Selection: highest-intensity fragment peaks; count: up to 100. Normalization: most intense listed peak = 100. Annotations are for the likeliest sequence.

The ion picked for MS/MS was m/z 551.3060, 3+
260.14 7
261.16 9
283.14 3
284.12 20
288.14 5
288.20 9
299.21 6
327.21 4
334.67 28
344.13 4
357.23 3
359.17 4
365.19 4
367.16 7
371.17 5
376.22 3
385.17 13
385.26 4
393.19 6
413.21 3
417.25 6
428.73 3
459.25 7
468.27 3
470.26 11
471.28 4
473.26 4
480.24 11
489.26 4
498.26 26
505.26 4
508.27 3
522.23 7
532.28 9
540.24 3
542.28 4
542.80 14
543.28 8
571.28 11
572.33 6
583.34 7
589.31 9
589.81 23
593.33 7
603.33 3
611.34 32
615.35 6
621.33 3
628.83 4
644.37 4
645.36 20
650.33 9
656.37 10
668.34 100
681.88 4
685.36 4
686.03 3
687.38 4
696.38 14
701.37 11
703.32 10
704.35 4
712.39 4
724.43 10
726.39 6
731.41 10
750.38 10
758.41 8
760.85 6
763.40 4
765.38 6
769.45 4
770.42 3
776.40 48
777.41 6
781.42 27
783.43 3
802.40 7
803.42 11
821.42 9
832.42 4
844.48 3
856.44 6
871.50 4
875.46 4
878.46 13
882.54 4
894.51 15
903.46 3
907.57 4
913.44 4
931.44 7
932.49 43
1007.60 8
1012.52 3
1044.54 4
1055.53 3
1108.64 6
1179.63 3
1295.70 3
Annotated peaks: y(3) 413.21, y(5) 571.28, y(6) 668.34, y(6) 2+ 334.67, y(7) 781.42, y(8) 894.51, y(9) 1007.60, y(10) 1108.64, y(13) 2+ 696.38, b(2) 261.16, b(7) 758.41, b(8) 871.50, y(6)-H2O 650.33, y(7)-H2O 763.40, y(13)-H2O 2+ 687.38, internal-PGE 284.12, internal-PGET 385.17, internal-PTGH 393.19, internal-PGETL 498.26, internal-PTGHE 522.23, internal-PGETLI 611.34
Proposed peptides:
  LFPGETLIIPTGHEK (99%)
Explained intensity: 39%
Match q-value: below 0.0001
Neutral mass: 1650.896 Da
Stretches of unproven order: L1-F2, P3-E5, T11-G12, H13-K15
Likely interfering peptide: RTVYTEAMEIFHR (3+, m/z 551.61): b(3) 357.23, y(4) 572.33, y(5) 701.37, b(7) 821.42, y(6) 832.42

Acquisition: The sample was obtained from Myxococcus xanthus. Protease for the digest: trypsin. Spectra were acquired by HCD fragmentation; the instrument was Orbitrap Exploris 480.